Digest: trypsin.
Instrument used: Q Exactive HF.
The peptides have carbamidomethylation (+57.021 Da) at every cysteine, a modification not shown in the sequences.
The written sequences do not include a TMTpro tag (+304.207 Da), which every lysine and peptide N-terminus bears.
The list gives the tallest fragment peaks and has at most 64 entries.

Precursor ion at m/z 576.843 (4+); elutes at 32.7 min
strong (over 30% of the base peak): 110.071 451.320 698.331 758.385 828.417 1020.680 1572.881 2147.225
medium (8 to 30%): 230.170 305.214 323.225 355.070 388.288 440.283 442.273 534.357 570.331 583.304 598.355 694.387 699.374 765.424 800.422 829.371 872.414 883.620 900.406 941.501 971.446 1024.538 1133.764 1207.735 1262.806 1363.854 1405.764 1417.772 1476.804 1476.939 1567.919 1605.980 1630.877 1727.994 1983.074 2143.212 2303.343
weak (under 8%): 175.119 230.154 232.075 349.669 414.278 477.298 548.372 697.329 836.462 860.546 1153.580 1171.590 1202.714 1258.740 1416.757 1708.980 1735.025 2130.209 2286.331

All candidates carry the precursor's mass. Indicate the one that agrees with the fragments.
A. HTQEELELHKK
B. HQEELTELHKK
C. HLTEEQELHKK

It's B: HQEELTELHKK.

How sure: 99%
Peaks accounted for: 451.320 is y1 | 883.620 is y2 | 1020.680 is y3 | 1133.764 is y4 | 1262.806 is y5 | 1363.854 is y6 | 1476.939 is y7 | 1605.980 is y8 | 1735.025 is y9 | 442.273 is b1 | 570.331 is b2 | 699.374 is b3 | 828.417 is b4 | 941.501 is b5 | 1171.590 is b7 | 1024.538 is b6-18 | 1153.580 is b7-18 | 414.278 is a1 | 800.422 is a4 | 110.071 is imm(H) | 305.214 is whole tag